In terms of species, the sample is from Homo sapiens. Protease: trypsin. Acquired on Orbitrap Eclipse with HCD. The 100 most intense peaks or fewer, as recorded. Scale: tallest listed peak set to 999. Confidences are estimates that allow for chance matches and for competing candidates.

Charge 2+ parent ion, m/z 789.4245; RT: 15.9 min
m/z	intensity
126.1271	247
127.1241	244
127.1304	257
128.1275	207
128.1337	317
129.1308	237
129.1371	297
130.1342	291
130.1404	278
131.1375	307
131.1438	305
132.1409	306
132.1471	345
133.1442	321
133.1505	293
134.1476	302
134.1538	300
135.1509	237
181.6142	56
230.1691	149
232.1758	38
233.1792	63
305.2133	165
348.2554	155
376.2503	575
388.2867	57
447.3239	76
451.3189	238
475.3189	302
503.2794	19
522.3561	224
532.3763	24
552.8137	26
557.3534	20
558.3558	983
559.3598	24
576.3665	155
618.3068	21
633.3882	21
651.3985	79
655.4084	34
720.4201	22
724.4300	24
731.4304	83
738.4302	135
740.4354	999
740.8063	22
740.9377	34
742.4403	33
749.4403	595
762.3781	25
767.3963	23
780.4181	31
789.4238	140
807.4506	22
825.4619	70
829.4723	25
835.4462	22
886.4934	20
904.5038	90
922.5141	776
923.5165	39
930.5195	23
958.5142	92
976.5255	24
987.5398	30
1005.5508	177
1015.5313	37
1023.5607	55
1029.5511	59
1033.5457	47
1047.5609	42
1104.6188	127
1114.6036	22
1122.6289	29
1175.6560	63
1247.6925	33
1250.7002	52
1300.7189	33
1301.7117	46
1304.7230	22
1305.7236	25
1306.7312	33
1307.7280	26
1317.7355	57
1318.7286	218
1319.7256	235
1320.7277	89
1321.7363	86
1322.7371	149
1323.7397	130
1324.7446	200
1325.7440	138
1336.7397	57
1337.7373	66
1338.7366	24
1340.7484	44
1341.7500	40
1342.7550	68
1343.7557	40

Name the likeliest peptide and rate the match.
(+304.21)-AVT(+79.97)PSSEAK(+304.21) (confident)

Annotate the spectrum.
  126.1271 reporter
  127.1241 reporter
  127.1304 reporter
  128.1275 reporter
  128.1337 reporter
  129.1308 reporter
  129.1371 reporter
  130.1342 reporter
  130.1404 reporter
  131.1375 reporter
  131.1438 reporter
  132.1409 reporter
  132.1471 reporter
  133.1442 reporter
  133.1505 reporter
  134.1476 reporter
  134.1538 reporter
  135.1509 reporter
  305.2133 intact tag
  348.2554 a1+
  376.2503 b1+
  447.3239 a2+
  451.3189 y1+
  475.3189 b2+
  503.2794 y7-H3PO4++
  522.3561 y2+
  552.8137 y8-H3PO4++
  558.3558 b3-H3PO4+
  559.3598 b3-H3PO4+ isotope
  633.3882 y3-H2O+
  651.3985 y3+
  655.4084 b4-H3PO4+
  720.4201 y4-H2O+
  738.4302 y4+
  740.4354 precursor-H3PO4++
  740.9377 precursor-H3PO4++ isotope
  742.4403 b5-H3PO4+
  780.4181 precursor-H2O++
  789.4238 precursor++
  807.4506 y5-H2O+
  825.4619 y5+
  829.4723 b6-H3PO4+
  904.5038 y6-H2O+
  922.5141 y6+
  923.5165 y6+ isotope
  958.5142 b7-H3PO4+
  1005.5508 y7-H3PO4+
  1029.5511 b8-H3PO4+
  1104.6188 y8-H3PO4+

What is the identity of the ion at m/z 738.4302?
At m/z 738.4302 the ion is y4+, which denotes the last 4 residues (SEAK), charge 1+.

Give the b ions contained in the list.
b1 and b2.

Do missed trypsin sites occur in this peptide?
Zero.

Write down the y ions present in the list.
y1, y2, y3, y4, y5 and y6.